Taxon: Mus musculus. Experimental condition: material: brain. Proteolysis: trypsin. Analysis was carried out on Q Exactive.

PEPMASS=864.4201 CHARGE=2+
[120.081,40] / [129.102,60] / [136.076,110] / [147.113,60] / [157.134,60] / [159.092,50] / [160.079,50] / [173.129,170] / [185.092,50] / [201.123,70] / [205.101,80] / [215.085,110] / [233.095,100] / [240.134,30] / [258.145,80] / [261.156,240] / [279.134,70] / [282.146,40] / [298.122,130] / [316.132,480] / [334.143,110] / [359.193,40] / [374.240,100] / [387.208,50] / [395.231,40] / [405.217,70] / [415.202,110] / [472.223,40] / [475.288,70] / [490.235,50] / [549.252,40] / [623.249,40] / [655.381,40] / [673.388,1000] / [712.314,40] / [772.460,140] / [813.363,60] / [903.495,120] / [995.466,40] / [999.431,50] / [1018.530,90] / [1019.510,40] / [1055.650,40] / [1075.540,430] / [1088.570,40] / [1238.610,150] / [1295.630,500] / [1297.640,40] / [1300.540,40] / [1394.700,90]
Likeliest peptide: MTTVGYGDMVPTTIGGK, high
Modified residues: none | Calculated monoisotopic mass: 1726.8270 Da | Backbone bonds with an ion: 13 of 16 | From protein: Potassium voltage-gated channel subfamily A member 2 (Kcna2, P63141) | Position in protein: 372-388 | Taxon: Mus musculus | Specificity: one end was not made by the enzyme
Peaks accounted for:
[120.081,40] <n/a> / [129.102,60] <y1-H2O> / [136.076,110] <imm Y> / [147.113,60] <y1> / [157.134,60] <n/a> / [159.092,50] <n/a> / [160.079,50] <n/a> / [173.129,170] <int(TV-CO)> / [185.092,50] <n/a> / [201.123,70] <int(TV)> / [205.101,80] <a2> / [215.085,110] <b2-H2O> / [233.095,100] <b2> / [240.134,30] <int(TVG-H2O)> / [258.145,80] <int(TVG)> / [261.156,240] <y3> / [279.134,70] <n/a> / [282.146,40] <n/a> / [298.122,130] <n/a> / [316.132,480] <b3-H2O> / [334.143,110] <b3> / [359.193,40] <int(TTVG)> / [374.240,100] <y4> / [387.208,50] <n/a> / [395.231,40] <n/a> / [405.217,70] <n/a> / [415.202,110] <b4-H2O> / [472.223,40] <b5-H2O> / [475.288,70] <y5> / [490.235,50] <b5> / [549.252,40] <n/a> / [623.249,40] <n/a> / [655.381,40] <y7-H2O> / [673.388,1000] <y7> / [712.314,40] <n/a> / [772.460,140] <y8> / [813.363,60] <n/a> / [903.495,120] <y9> / [995.466,40] <n/a> / [999.431,50] <n/a> / [1018.530,90] <y10> / [1019.510,40] <n/a> / [1055.650,40] <n/a> / [1075.540,430] <y11> / [1088.570,40] <n/a> / [1238.610,150] <y12> / [1295.630,500] <y13> / [1297.640,40] <n/a> / [1300.540,40] <n/a> / [1394.700,90] <y14>